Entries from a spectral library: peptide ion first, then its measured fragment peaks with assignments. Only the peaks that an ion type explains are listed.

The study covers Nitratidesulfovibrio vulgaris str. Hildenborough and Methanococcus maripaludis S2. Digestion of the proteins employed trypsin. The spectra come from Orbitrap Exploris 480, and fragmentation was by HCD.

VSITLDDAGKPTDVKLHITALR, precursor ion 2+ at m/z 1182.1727
1850.042 | 33 = y17
1735.009 | 31 = y16
1619.976 | 68 = y15
1548.929 | 114 = y14
1540.837 | 24 = b15
1491.924 | 51 = y13
1412.732 | 26 = b14
1363.813 | 999 = y12
1346.793 | 35 = y12-NH3
1313.666 | 146 = b13
1266.767 | 27 = y11
1173.667 | 519 = p-NH3 2+
1173.164 | 236 = p-H2O 2+
1133.140 | 57 = y21 2+ isotope
1132.644 | 35 = y21 2+
1089.134 | 43 = y20 2+
1050.683 | 316 = y9
1032.587 | 115 = y19 2+
1000.536 | 140 = b10
982.060 | 62 = y18 2+
951.617 | 116 = y8
925.518 | 57 = y17 2+
872.439 | 51 = b9
868.001 | 240 = y16 2+
854.429 | 40 = b9-H2O
823.519 | 124 = y7
815.421 | 68 = b8
810.487 | 284 = y15 2+
797.410 | 70 = b8-H2O
774.971 | 55 = y14 2+
746.462 | 38 = y13 2+
744.380 | 110 = b7
710.434 | 207 = y6
682.410 | 52 = y12 2+
629.356 | 52 = b6
611.343 | 26 = b6-H2O
573.373 | 97 = y5
514.326 | 27 = b5
496.317 | 53 = b5-H2O
460.290 | 146 = y4
445.195 | 58 = int. TLDD
401.242 | 106 = b4
383.231 | 93 = b4-H2O
359.241 | 45 = y3
330.170 | 31 = int. TLD
302.172 | 26 = int. SIT
288.205 | 27 = y2
284.162 | 29 = int. SIT-H2O
282.182 | 63 = b3-H2O
215.140 | 37 = int. IT
187.109 | 28 = b2
186.124 | 42 = int. GK
175.120 | 144 = y1
Est. probability: 99%

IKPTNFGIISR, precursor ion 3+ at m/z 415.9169
1004.553 | 32 = y9
907.497 | 109 = y8
890.481 | 26 = y8-NH3
806.456 | 110 = y7
758.422 | 91 = b7
741.395 | 80 = b7-NH3
701.397 | 84 = b6
692.411 | 147 = y6
566.830 | 80 = y10 2+
558.319 | 46 = y10-NH3 2+
554.333 | 82 = b5
545.342 | 832 = y5
537.305 | 46 = b5-NH3
517.244 | 50 = int. PTNFG
502.781 | 70 = y9 2+
494.271 | 67 = y9-NH3 2+
488.320 | 368 = y4
460.221 | 51 = int. PTNF
432.226 | 48 = int. NFGI
375.236 | 999 = y3
358.210 | 50 = y3-NH3
357.222 | 44 = y3-H2O
313.151 | 165 = int. PTN
295.142 | 68 = int. PTN-H2O
262.152 | 297 = y2
245.124 | 76 = y2-NH3
242.188 | 45 = b2
188.122 | 61 = y3 2+
175.119 | 213 = y1
158.093 | 34 = y1-NH3
120.081 | 700 = imm(F)
Est. probability: 99%

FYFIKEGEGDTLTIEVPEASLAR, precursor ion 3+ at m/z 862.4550
1483.718 | 56 = b13-H2O
1400.694 | 39 = b12
1287.610 | 69 = b11
1185.658 | 112 = y11
1129.599 | 378 = y21-NH3 2+
1084.600 | 126 = y10
971.520 | 350 = y9
856.447 | 36 = p-H2O 3+
842.478 | 220 = y8
828.432 | 34 = b6
751.368 | 55 = b13 2+
743.408 | 999 = y7
742.364 | 114 = b13-H2O 2+
726.389 | 42 = y7-NH3
646.360 | 45 = y6
644.293 | 46 = b11 2+
635.295 | 44 = b11-H2O 2+
571.294 | 43 = b4
517.314 | 94 = y5
458.207 | 115 = b3
372.208 | 164 = y7 2+
344.185 | 40 = int. TIE
311.140 | 160 = b2
283.145 | 164 = a2
243.136 | 37 = int. IE
215.140 | 77 = int. TL
201.124 | 38 = int. SL
187.145 | 69 = int. TL-CO
185.130 | 44 = int. LA
175.120 | 83 = y1
157.135 | 36 = int. LA-CO
136.076 | 127 = imm(Y)
120.081 | 168 = imm(F)
Est. probability: 90%

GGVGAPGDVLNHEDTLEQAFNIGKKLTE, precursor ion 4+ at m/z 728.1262
1120.648 | 105 = y10
1100.583 | 81 = y19 2+
1049.600 | 168 = y9
1044.039 | 57 = y18 2+
987.006 | 82 = y17 2+
922.435 | 60 = b19-NH3 2+
902.541 | 163 = y8
899.460 | 163 = y25 3+
880.456 | 70 = y24 3+
856.777 | 999 = y23 3+
824.413 | 84 = y22 3+
788.499 | 91 = y7
723.882 | 52 = p-NH3 4+
675.408 | 227 = y6
624.857 | 44 = y11 2+
560.828 | 55 = y10 2+
525.306 | 74 = y9 2+
490.292 | 83 = y4
482.266 | 45 = int. PGDVL
451.774 | 63 = y8 2+
369.179 | 85 = int. PGDV
342.179 | 266 = b5
314.183 | 526 = a5
271.142 | 133 = b4
270.110 | 96 = int. PGD
249.109 | 143 = y2
243.146 | 43 = a4
226.121 | 41 = int. GAP
214.119 | 146 = b3
186.125 | 61 = a3
120.081 | 179 = imm(F)
110.072 | 44 = imm(H)
101.071 | 104 = imm(Q)
Est. probability: 99%